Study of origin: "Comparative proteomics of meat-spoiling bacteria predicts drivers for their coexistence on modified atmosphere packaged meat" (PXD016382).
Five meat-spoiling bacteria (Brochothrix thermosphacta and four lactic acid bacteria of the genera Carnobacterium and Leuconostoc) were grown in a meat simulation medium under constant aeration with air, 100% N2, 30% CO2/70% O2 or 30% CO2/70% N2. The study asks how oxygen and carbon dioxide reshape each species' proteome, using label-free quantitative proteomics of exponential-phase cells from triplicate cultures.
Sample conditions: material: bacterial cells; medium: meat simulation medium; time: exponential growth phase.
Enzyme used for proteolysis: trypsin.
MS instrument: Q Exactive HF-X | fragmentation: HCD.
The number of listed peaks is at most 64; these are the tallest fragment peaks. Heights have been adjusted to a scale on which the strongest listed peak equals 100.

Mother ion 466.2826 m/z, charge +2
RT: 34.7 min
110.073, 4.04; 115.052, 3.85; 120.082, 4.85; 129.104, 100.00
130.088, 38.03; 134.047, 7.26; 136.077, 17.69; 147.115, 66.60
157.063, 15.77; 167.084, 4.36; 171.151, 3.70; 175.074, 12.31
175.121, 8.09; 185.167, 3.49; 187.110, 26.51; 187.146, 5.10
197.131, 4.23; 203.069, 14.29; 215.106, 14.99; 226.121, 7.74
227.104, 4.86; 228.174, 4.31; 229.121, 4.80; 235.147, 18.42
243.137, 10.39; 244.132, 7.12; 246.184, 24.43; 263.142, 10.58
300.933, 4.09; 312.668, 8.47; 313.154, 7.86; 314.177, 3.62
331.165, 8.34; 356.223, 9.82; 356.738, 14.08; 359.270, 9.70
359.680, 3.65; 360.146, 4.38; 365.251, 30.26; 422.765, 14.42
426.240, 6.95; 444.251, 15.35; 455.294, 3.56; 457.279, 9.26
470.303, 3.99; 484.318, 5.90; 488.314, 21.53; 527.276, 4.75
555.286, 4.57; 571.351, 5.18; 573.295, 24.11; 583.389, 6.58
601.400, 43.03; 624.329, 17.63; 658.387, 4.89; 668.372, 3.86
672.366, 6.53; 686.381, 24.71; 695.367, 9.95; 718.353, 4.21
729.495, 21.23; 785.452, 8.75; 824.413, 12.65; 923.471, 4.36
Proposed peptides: {"SDKIEIVK": "99%"}
Molecular formula: C41H74N10O14 | Error: +12.9 ppm | Intensity explained: 69% | Bond coverage: 7 of 7 | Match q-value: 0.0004 | Peptide ends: one end was not made by the enzyme
Identified fragments:
110.073, 4.04 n/a; 115.052, 3.85 n/a; 120.082, 4.85 n/a; 129.104, 100.00 y1-H2O+
130.088, 38.03 y1-NH3+; 134.047, 7.26 n/a; 136.077, 17.69 n/a; 147.115, 66.60 y1+
157.063, 15.77 n/a; 167.084, 4.36 n/a; 171.151, 3.70 n/a; 175.074, 12.31 a2+
175.121, 8.09 n/a; 185.167, 3.49 n/a; 187.110, 26.51 n/a; 187.146, 5.10 n/a
197.131, 4.23 n/a; 203.069, 14.29 b2+; 215.106, 14.99 n/a; 226.121, 7.74 n/a
227.104, 4.86 n/a; 228.174, 4.31 y2-H2O+; 229.121, 4.80 n/a; 235.147, 18.42 n/a
243.137, 10.39 IE internal; 244.132, 7.12 DK internal; 246.184, 24.43 y2+; 263.142, 10.58 n/a
300.933, 4.09 n/a; 312.668, 8.47 n/a; 313.154, 7.86 b3-H2O+; 314.177, 3.62 n/a
331.165, 8.34 b3+; 356.223, 9.82 IEI internal; 356.738, 14.08 y6-NH3++; 359.270, 9.70 y3+
359.680, 3.65 n/a; 360.146, 4.38 n/a; 365.251, 30.26 y6++; 422.765, 14.42 y7++
426.240, 6.95 b4-H2O+; 444.251, 15.35 b4+; 455.294, 3.56 IEIV internal; 457.279, 9.26 precursor-H2O++
470.303, 3.99 y4-H2O+; 484.318, 5.90 KIEI internal; 488.314, 21.53 y4+; 527.276, 4.75 n/a
555.286, 4.57 b5-H2O+; 571.351, 5.18 n/a; 573.295, 24.11 b5+; 583.389, 6.58 y5-H2O+
601.400, 43.03 y5+; 624.329, 17.63 n/a; 658.387, 4.89 a6+; 668.372, 3.86 b6-H2O+
672.366, 6.53 n/a; 686.381, 24.71 b6+; 695.367, 9.95 n/a; 718.353, 4.21 n/a
729.495, 21.23 y6+; 785.452, 8.75 b7+; 824.413, 12.65 n/a; 923.471, 4.36 n/a